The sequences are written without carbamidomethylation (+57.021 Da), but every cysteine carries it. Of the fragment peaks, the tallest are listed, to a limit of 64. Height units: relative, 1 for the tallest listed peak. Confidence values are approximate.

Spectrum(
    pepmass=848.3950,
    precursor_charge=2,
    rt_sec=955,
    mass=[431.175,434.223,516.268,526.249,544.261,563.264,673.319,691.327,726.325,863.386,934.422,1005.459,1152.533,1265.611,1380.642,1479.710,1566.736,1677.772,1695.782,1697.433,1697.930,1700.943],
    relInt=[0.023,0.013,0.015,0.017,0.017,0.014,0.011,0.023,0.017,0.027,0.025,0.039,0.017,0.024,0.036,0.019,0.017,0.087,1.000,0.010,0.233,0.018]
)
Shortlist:
1. ESVDLFAAHYETGEK	0.99
Molecular formula: C75H110N18O27; Monoisotopic mass: 1694.7788 Da; Mass error: -2.0 ppm; Intensity explained: 80%; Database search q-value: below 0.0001; Protein's organism: Akkermansia muciniphila; Measured neutral mass: 1694.775 Da; Order not fixed by the main ion series: T12-K15
Peak identities: 431.175 b4, 434.223 y4, 516.268 a5, 526.249 b5-H2O, 544.261 b5, 563.264 y5, 673.319 b6-H2O, 691.327 b6, 726.325 y6, 863.386 y7, 934.422 y8, 1005.459 y9, 1152.533 y10, 1265.611 y11, 1380.642 y12, 1479.710 y13, 1566.736 y14, 1695.782 precursor

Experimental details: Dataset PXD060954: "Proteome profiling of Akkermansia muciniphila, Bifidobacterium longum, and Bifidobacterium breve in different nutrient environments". Species of origin: Akkermansia muciniphila ATCC BAA-835. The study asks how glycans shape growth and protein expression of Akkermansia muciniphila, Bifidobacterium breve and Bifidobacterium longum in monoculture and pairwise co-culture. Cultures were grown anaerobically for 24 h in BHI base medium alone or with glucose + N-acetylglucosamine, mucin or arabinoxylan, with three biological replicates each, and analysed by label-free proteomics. Cell pellets lysed in 8 M urea, reduced, FASP alkylation and trypsin digestion, C18 ZipTip desalting; nanoElute C18 (25 cm Aurora) separation on a timsTOF Pro in positive DDA-PASEF mode; spectral counting (NSAF) quantification. Recorded for this sample: strain: ATCC BAA-835; treatment: monoculture; medium: BHI base medium; material: cell pellet; time: 24 h. Proteolytic enzyme: trypsin. The mass spectrometer used for acquisition was timsTOF Pro.